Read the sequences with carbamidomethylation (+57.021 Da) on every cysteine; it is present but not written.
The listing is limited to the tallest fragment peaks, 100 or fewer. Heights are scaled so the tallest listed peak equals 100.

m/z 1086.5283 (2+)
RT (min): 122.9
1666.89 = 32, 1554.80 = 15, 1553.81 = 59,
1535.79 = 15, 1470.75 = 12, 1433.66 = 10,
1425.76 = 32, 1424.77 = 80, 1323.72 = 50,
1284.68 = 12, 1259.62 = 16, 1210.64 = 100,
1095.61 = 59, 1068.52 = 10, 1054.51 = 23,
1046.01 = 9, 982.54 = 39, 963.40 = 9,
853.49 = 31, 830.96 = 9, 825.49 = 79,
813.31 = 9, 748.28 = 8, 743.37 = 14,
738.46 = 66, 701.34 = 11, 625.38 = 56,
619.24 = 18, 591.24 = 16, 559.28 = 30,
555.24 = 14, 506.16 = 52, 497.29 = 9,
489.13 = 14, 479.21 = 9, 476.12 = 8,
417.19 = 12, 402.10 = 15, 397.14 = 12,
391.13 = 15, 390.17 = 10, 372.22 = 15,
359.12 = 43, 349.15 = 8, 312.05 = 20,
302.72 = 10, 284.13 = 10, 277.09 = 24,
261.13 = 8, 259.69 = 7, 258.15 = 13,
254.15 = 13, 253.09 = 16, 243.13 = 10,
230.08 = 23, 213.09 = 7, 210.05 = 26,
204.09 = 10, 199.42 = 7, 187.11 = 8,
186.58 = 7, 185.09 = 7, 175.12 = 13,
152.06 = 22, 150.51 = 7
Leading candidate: DNEM[Oxidation]LETIDIEDLPRPQK
Assignment confidence: almost certain
Mods: oxidation on M4
Formula: C91H150N24O35S
Precursor error: +0.2 ppm
Share of listed intensity explained: 61%
Bond coverage: 13 of 17
Species: Caenorhabditis elegans
Observed mass: 2171.042 Da
Fragment matches: 230.08: b(2); 243.13: internal-LE; 258.15: y(2)-NH3; 261.13: internal-M[Oxidation]L; 277.09: internal-EM[Oxidation]; 359.12: b(3); 372.22: y(3); 390.17: internal-EM[Oxidation]L; 391.13: internal-NEM[Oxidation]; 489.13: b(4)-NH3; 506.16: b(4); 555.24: b(5)-CH4SO; 591.24: a(5); 619.24: b(5); 625.38: y(5); 738.46: y(6); 748.28: b(6); 853.49: y(7); 982.54: y(8); 1095.61: y(9); 1210.64: y(10); 1323.72: y(11); 1424.77: y(12); 1535.79: y(13)-H2O; 1553.81: y(13); 1666.89: y(14)

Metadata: Species in the dataset: Caenorhabditis elegans and Homo sapiens. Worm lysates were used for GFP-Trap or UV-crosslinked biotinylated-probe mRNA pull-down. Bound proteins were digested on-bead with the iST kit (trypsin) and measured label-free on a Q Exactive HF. Enzyme: trypsin. Instrument and fragmentation method: Q Exactive HF, HCD.